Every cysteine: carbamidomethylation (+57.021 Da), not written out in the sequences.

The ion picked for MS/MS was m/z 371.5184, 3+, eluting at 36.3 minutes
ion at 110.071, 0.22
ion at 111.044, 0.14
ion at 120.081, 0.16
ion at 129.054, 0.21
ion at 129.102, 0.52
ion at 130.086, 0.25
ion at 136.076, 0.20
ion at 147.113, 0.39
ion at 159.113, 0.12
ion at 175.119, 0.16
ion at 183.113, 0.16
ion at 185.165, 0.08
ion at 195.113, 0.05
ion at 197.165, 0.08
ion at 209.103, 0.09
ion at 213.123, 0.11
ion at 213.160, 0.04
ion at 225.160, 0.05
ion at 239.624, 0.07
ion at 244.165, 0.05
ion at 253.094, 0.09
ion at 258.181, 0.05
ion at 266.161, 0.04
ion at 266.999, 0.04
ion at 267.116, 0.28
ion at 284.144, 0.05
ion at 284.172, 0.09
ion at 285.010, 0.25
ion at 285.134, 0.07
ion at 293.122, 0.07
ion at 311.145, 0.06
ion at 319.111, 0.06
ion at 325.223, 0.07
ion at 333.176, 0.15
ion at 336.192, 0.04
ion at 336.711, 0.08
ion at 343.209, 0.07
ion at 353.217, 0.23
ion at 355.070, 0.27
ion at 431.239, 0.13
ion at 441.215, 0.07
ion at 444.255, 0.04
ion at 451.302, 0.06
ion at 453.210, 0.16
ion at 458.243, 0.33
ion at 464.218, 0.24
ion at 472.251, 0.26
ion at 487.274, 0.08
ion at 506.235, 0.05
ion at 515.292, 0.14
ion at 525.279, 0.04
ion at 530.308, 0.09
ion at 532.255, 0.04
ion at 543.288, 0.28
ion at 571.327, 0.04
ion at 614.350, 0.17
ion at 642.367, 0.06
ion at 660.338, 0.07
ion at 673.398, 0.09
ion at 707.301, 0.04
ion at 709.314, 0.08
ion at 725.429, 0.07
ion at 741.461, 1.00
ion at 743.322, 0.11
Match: VDHTPVMGEK (confidence 90%)
PTMs: none; Chemical formula: C47H77N13O16S; Precursor mass error: +0.2 ppm; Intensity explained: 24%; Bond coverage: 4 of 9; Neutral mass: 1111.533 Da; Stretches of unproven order: V1-T4, P5-V6, G8-E9
Assignments: [(147.113, "y1"), (333.176, "y3"), (464.218, "y4"), (660.338, "y6"), (453.210, "b4"), (129.102, "y1-H2O"), (130.086, "y1-NH3"), (441.215, "y8-NH3^2"), (532.255, "b5-H2O"), (110.071, "immonium H")]

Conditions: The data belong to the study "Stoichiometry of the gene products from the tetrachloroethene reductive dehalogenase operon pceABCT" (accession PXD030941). Digest: trypsin. The measurements were made on Orbitrap Exploris 480.